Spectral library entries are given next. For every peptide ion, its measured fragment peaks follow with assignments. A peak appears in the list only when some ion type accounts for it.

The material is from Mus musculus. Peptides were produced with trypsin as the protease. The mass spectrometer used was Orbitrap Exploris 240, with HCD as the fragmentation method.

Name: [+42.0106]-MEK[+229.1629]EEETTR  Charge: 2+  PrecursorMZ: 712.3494
- 112.09	14 [imm R-NH3]
- 146.06	23 [a1]
- 158.09	25 [y1-NH3]
- 174.06	25 [b1]
- 175.12	100 [y1]
- 230.17	56 [whole tag]
- 241.08	6 [internal-EE-H2O]
- 259.09	9 [internal-EE]
- 259.14	33 [y2-NH3]
- 276.17	17 [y2]
- 303.10	10 [b2]
- 360.19	11 [y3-NH3]
- 377.21	51 [y3]
- 395.20	6 [b4++]
- 487.31	19 [internal-EK[+229.1629]]
- 506.26	38 [y4]
- 561.30	39 [y7++]
- 616.35	14 [internal-EK[+229.1629]E]
- 625.82	24 [y8++]
- 632.36	13 [a3]
- 635.30	41 [y5]
- 660.36	43 [b3]
- 703.34	30 [precursor-H2O++]
- 745.39	19 [internal-EK[+229.1629]EE]
- 761.41	15 [a4]
- 764.34	24 [y6]
- 789.40	57 [b4]
- 890.45	27 [a5]
- 918.44	55 [b5]
- 1019.49	25 [a6]
- 1047.49	58 [b6]
- 1120.54	13 [a7]
- 1130.52	15 [b7-H2O]
- 1148.53	19 [b7]
Chance of being right: 99%

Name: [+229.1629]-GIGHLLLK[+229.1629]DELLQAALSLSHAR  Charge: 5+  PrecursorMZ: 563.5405
- 110.07	42 [imm H]
- 173.13	8 [internal-LS-CO]
- 175.12	13 [y1]
- 192.11	5 [y3++]
- 200.10	5 [internal-QA]
- 201.12	5 [internal-LS]
- 225.10	6 [internal-SH]
- 227.18	5 [internal-LL]
- 230.17	11 [whole tag]
- 235.63	5 [y4++]
- 242.15	6 [internal-LQ]
- 246.16	8 [y2]
- 292.17	7 [y5++]
- 297.68	50 [b4++]
- 335.68	8 [y6++]
- 354.22	46 [b5++]
- 366.19	6 [y3-NH3]
- 383.21	12 [y3]
- 410.77	21 [b6++]
- 430.96	21 [b8+++]
- 457.30	28 [b3]
- 467.31	7 [b7++]
- 469.30	44 [b9+++]
- 470.25	53 [y4]
- 512.32	100 [b10+++]
- 550.01	79 [b11+++]
- 583.33	24 [y5]
- 584.43	5 [internal-LLK[+229.1629]]
- 586.38	8 [internal-LK[+229.1629]D]
- 587.71	31 [b12+++]
- 594.36	33 [b4]
- 602.33	5 [internal-K[+229.1629]DE]
- 630.39	31 [b13+++]
- 652.35	6 [y6-H2O]
- 654.07	12 [b14+++]
- 670.36	88 [y6]
- 703.45	12 [b9++]
- 715.42	18 [internal-LK[+229.1629]DE]
- 767.97	15 [b10++]
- 783.44	33 [y7]
- 824.51	24 [b11++]
- 854.48	18 [y8]
- 881.05	18 [b12++]
- 925.52	19 [y9]
- 1053.58	8 [y10]
Chance of being right: 99%

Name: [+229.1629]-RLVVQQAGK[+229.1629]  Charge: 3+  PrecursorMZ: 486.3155
- 112.09	11 [imm R-NH3]
- 230.17	100 [whole tag]
- 376.28	41 [y1]
- 413.28	21 [b5++]
- 433.30	61 [y2]
- 480.64	27 [precursor-NH3+++]
- 482.33	15 [b2-NH3]
- 504.33	49 [y3]
- 581.40	30 [b3-NH3]
- 615.36	13 [y4-NH3]
- 632.39	21 [y4]
- 680.46	18 [b4-NH3]
- 825.55	12 [b5]
Chance of being right: 99%